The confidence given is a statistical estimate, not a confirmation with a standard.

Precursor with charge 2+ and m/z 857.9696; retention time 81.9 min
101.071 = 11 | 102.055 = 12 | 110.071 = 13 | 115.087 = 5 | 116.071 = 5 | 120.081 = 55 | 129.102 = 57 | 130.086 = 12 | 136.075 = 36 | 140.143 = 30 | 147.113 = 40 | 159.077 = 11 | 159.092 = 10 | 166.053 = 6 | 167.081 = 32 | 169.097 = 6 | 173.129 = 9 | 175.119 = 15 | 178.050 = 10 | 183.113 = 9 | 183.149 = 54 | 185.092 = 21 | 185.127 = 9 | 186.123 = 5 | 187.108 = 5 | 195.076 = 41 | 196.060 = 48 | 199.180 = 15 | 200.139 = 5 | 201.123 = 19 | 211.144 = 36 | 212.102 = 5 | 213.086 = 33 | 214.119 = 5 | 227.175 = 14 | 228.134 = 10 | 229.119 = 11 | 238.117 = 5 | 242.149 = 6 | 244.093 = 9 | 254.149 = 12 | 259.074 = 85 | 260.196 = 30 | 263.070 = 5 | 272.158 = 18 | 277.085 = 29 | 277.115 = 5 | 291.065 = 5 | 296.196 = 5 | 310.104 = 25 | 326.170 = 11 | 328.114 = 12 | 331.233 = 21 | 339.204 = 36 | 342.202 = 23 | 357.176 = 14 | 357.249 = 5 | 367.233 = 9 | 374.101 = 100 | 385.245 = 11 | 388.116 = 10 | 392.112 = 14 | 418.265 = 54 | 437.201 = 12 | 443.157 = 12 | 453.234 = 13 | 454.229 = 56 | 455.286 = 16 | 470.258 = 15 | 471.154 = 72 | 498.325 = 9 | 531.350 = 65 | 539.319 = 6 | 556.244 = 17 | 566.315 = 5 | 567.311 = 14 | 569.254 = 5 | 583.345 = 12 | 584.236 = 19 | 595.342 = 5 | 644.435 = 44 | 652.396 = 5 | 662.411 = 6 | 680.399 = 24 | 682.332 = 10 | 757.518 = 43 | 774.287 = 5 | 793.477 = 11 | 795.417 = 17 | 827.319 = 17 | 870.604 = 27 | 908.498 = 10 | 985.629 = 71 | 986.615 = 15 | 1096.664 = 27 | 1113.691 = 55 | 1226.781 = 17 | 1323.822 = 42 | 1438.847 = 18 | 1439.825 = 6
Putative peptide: EM(ox)DPLQDILILSALK
How sure: 99%
Mods: oxidation on M2; Monoisotopic mass: 1713.9223 Da; Mass error: +1.4 ppm
Fragment matches:
imm. Q: 101.071
a1: 102.055
y1-18: 129.102
y1-17: 130.086
y1: 147.113
int SA: 159.077
int LS-28: 173.129
int LS-18: 183.113
int PL-28: 183.149
int AL: 185.127
int IL-28: 199.180
int LS: 201.123
int PL: 211.144
b2-64: 213.086
int IL: 227.175
int DI: 229.119
int LQ: 242.149
int QD: 244.093
int LSA-18: 254.149
b2-18: 259.074
y2: 260.196
int M(ox)D: 263.070
int LSA: 272.158
b2: 277.085
int DPL: 326.170
b3-64: 328.114
y3: 331.233
int PLQ: 339.204
int DIL: 342.202
int LQD: 357.176
b3-18: 374.101
int ILSA: 385.245
b3: 392.112
y4: 418.265
int DPLQ: 454.229
int DILI: 455.286
int LQDI: 470.258
b4-18: 471.154
y5: 531.350
int PLQDI: 567.311
b5-18: 584.236
y6: 644.435
y12(2+): 662.411
int PLQDIL: 680.399
y7: 757.518
b7-18: 827.319
y8: 870.604
y9: 985.629
y10-17: 1096.664
y10: 1113.691
y11: 1226.781
y12: 1323.822
y13: 1438.847

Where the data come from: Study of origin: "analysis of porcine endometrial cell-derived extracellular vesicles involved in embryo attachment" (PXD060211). The sample comes from Sus scrofa domesticus. The study asks how hormone treatment of primary porcine endometrial cells changes the protein cargo of their secreted extracellular vesicles and their effect on embryo attachment. Vesicles from untreated cells and from cells treated with diestrus-like estradiol plus progesterone were compared by proteomics, with three biological replicates per group. Sample details: strain: primary endometrial cells; material: extracellular vesicles from cell culture medium; medium: DMEM without fetal bovine serum. Cleaved with trypsin. Measurements were performed with Q Exactive as the instrument.